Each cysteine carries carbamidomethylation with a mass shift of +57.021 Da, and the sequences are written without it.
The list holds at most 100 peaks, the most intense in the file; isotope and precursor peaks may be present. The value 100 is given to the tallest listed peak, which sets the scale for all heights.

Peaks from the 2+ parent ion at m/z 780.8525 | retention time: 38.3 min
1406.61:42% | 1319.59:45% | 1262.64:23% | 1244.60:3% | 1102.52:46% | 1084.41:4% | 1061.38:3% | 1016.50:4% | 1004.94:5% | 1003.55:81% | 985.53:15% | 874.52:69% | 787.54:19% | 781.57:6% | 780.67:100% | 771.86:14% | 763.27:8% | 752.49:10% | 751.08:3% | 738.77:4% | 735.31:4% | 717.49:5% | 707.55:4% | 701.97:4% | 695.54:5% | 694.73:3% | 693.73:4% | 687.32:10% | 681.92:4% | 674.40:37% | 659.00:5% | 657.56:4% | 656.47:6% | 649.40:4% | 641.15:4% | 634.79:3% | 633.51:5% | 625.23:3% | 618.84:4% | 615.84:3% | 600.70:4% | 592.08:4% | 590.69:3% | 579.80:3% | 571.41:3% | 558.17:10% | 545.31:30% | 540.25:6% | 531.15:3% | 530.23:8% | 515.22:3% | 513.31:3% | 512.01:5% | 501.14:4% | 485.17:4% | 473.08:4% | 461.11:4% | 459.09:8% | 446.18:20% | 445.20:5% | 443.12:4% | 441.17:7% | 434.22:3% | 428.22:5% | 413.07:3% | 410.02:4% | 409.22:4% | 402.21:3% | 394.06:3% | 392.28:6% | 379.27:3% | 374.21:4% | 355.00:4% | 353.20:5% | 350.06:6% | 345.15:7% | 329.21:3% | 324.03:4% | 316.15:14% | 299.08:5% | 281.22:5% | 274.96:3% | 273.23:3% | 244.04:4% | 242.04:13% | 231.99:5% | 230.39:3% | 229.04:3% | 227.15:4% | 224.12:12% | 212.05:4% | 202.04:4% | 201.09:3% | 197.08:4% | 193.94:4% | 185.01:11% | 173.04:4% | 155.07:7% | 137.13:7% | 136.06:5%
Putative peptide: GPSGCVESLEVTCR[Label:13C(6)15N(4)] (prob. 99%)
Calculated mass: 1559.6947 Da
Matched intensity: 60%
Backbone bonds with an ion: 13 of 13
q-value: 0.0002
Protein match: Glutamine--tRNA ligase (QARS1, P47897)
Location: 653-666
Organism: Homo sapiens
Explained peaks:
y8+	1003.55
y7+	874.52
y9+	1102.52
y11+	1319.59
y12+	1406.61
y5+	674.40
y4+	545.31
y10+	1262.64
y3+	446.18
y6+	787.54
y8-H2O+	985.53
parent-H2O++	771.86
b3+	242.04
b3-H2O+	224.12
y1+	185.01
b7+	687.32
y13++	752.49
b6+	558.17
a6+	530.23
b5+	459.09
y2+	345.15
b2-H2O+	137.13
b2+	155.07
b5-H2O+	441.17
b6-H2O+	540.25
b4-H2O+	281.22
y3-H2O+	428.22
b4+	299.08
b10+	1016.50
y10-H2O+	1244.60

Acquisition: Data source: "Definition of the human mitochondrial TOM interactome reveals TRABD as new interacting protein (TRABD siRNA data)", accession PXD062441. In terms of species, the sample is from Homo sapiens. Sample details: strain: HEK293 Flp-In T-REx; material: whole cell lysate; medium: SILAC DMEM high glucose with 10% dialyzed FBS; time: 72 h after siRNA transfection; silac mix: TRABD siRNA versus non-targeting siRNA. The digest was prepared with trypsin. Mass spectrometer: Orbitrap Ascend. Fragmentation method: HCD. Low-resolution MS/MS; allow 0.5 m/z on fragment masses.